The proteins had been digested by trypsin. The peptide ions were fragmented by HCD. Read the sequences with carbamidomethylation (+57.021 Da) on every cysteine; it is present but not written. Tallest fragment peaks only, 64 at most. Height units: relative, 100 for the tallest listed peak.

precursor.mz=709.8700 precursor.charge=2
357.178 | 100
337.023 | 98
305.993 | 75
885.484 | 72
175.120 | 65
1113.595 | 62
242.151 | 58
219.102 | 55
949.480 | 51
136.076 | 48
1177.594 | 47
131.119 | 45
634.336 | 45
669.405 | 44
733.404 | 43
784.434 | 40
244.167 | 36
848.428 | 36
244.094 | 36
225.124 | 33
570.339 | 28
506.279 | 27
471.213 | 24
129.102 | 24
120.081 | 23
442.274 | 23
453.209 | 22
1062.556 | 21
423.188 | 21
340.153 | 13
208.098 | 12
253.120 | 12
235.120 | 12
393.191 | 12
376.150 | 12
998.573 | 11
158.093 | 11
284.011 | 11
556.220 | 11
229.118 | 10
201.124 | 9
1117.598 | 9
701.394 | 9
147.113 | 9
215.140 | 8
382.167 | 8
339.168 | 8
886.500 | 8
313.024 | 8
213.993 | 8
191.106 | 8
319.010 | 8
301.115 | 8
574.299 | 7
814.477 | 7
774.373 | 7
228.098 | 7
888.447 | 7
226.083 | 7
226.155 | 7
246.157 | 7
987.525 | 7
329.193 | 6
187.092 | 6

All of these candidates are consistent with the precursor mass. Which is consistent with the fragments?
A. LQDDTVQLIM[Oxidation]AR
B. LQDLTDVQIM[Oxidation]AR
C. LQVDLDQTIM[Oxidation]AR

Option B, LQDLTDVQIM[Oxidation]AR. Looking at matched b and y ions, we get 8 for A, 12 for B and 6 for C.

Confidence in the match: 99%
Peak identities: 158.093 y1-NH3, 175.120 y1, 225.124 b2-NH3, 242.151 b2, 246.157 y2, 329.193 y3-CH4SO, 339.168 b3-H2O, 340.153 b3-NH3, 357.178 b3, 393.191 y3, 506.279 y4, 570.339 y5-CH4SO, 634.336 y5, 669.405 y6-CH4SO, 733.404 y6, 784.434 y7-CH4SO, 848.428 y7, 885.484 y8-CH4SO, 949.480 y8, 998.573 y9-CH4SO, 1062.556 y9, 1113.595 y10-CH4SO, 1177.594 y10